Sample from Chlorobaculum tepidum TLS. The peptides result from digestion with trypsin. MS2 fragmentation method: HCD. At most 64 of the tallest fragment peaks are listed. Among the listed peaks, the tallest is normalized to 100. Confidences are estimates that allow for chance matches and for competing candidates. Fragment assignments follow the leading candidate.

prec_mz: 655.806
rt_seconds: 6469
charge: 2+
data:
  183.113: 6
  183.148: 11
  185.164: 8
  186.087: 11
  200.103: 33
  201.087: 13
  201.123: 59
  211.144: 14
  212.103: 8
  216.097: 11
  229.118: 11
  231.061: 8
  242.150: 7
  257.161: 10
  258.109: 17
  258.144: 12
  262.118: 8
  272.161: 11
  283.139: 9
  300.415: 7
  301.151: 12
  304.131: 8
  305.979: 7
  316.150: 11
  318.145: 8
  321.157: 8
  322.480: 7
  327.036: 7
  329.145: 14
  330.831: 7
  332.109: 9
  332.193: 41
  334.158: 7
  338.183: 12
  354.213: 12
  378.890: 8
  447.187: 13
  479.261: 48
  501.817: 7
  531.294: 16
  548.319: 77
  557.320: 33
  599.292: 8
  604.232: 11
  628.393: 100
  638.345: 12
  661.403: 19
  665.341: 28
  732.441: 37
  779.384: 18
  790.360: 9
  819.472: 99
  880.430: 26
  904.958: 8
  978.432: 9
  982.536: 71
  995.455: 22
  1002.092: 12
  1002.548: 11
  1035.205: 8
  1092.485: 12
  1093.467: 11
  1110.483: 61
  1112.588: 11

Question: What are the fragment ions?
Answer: 332.193 y3 +GQK | 479.261 y4 +F | 665.341 y5 +W | 779.384 y6 +N | 880.430 y7 +T | 995.455 y8 +D | 1110.483 y9 +D | 201.123 b2 +SL | 316.150 b3 +D | 257.161 y2-H2O | 258.144 y2-NH3 | 978.432 y8-NH3 | 1093.467 y9-NH3 | 183.113 b2-H2O | 332.109 int. DDT

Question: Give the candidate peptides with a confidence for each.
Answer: SLDDTNWFGQK - 0.99
Probable co-eluting peptide: AGAEYSALPLYR [z=2] - 200.103 b3 | 329.145 b4 | 338.183 y2 | 548.319 y4 | 661.403 y5 | 732.441 y6 | 819.472 y7 | 982.536 y8